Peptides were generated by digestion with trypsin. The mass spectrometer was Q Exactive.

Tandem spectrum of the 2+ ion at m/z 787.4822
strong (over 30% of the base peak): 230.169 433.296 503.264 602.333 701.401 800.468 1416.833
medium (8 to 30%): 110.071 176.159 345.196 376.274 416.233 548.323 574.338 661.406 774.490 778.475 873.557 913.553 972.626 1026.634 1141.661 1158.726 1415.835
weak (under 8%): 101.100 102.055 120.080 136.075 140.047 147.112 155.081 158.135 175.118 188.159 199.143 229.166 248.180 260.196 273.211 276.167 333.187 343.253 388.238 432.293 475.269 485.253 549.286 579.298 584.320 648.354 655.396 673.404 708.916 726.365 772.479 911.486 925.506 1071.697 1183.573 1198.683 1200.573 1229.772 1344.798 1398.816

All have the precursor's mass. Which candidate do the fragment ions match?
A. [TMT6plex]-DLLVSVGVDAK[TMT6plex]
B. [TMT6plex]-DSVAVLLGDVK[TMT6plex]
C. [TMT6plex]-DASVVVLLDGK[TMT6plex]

C

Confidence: firm, 99%
Fragment assignments: 376.274 y1, 433.296 y2, 548.323 y3, 661.406 y4, 774.490 y5, 873.557 y6, 972.626 y7, 1071.697 y8, 1158.726 y9, 1229.772 y10, 345.196 b1, 416.233 b2, 503.264 b3, 602.333 b4, 701.401 b5, 800.468 b6, 913.553 b7, 1026.634 b8, 1141.661 b9, 1198.683 b10, 485.253 b3-H2O, 584.320 b4-H2O, 388.238 a2, 475.269 a3, 574.338 a4, 673.404 a5, 772.479 a6, 778.475 p-H2O++, 199.143 int(VV), 230.169 tag ion